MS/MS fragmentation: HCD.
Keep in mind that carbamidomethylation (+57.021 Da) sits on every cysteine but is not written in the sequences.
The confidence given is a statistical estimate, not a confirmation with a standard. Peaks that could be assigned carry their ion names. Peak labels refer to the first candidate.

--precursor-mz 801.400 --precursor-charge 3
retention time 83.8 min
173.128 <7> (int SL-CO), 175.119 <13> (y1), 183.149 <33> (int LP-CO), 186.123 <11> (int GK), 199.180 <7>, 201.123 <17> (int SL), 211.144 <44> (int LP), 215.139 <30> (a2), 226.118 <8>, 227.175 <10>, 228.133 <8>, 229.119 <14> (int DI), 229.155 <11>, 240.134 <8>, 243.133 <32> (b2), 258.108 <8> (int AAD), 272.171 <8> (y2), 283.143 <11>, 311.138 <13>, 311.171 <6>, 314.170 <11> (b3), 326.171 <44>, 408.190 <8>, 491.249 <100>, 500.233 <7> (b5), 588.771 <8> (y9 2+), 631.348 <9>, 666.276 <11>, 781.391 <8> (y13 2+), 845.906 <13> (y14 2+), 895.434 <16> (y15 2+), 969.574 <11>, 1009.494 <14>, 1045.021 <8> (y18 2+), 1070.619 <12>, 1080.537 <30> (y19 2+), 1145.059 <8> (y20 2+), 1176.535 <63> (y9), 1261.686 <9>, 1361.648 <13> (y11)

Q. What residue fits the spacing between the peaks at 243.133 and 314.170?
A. Here the gap is 71.037, a match for alanine (A) with its residue mass of 71.037.

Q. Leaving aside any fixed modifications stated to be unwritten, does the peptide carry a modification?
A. No, none to report.

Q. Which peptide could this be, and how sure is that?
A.
  LEAADIVESLGKPECEEFLPR - very high

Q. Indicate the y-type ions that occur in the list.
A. y1, y2, y9, y11, y13, y14, y15, y18, y19 and y20.

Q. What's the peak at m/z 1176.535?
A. The peak at m/z 1176.535 belongs to y9, i.e. the last 9 residues (PECEEFLPR), charge 1+.

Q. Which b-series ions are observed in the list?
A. b2, b3 and b5.

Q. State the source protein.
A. Ubiquitin-like modifier-activating enzyme 6 (UBA6, A0AVT1), residues 419 to 439.